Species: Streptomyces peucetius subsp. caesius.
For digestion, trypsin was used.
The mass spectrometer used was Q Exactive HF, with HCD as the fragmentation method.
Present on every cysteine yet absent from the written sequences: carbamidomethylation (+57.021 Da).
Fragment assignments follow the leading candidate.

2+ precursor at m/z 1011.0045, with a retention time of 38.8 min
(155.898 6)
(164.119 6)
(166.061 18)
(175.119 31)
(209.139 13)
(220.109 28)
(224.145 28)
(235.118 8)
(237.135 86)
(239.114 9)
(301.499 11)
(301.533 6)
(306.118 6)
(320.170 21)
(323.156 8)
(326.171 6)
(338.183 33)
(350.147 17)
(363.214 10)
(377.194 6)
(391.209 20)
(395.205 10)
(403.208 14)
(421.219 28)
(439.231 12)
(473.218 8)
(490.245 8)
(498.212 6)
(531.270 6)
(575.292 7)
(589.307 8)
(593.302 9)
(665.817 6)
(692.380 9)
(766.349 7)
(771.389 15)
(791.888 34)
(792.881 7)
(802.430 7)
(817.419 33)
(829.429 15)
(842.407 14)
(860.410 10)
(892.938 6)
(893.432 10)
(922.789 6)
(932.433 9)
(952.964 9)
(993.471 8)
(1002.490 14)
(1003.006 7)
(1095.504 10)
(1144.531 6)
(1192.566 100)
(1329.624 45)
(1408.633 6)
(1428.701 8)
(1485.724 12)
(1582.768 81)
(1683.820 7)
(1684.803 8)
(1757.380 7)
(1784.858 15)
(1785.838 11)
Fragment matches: y(1) (175.119), a(2) (209.139), HP internal (235.118), b(2) (237.135), HT internal (239.114), b(3)-H2O (320.170), b(3) (338.183), PGVH internal (391.209), b(4)-H2O (421.219), b(4) (439.231), y(3)-NH3 (473.218), y(3) (490.245), b(6)-H2O (575.292), y(4) (589.307), b(6) (593.302), b(7) (692.380), y(13)^2 (791.888), y(6) (817.419), b(8) (829.429), y(14)^2 (842.407), y(15)^2 (892.938), y(7) (932.433), y(16)-NH3^2 (952.964), precursor-NH3^2 (1002.490), y(8) (1095.504), y(9) (1192.566), y(10) (1329.624), y(11) (1428.701), y(12) (1485.724), y(13) (1582.768), y(14) (1683.820), y(15) (1784.858)
Peptide call: VHTTPGVHPYDEVVWER
Probability: 99%
Monoisotopic mass: 2019.9803 Da
Precursor mass error: +7.0 ppm
Matched intensity: 70%
Bonds covered: 13 of 16
Neutral mass: 2019.994 Da
Residues the ladder does not order: V1-H2, E12-V13, W15-E16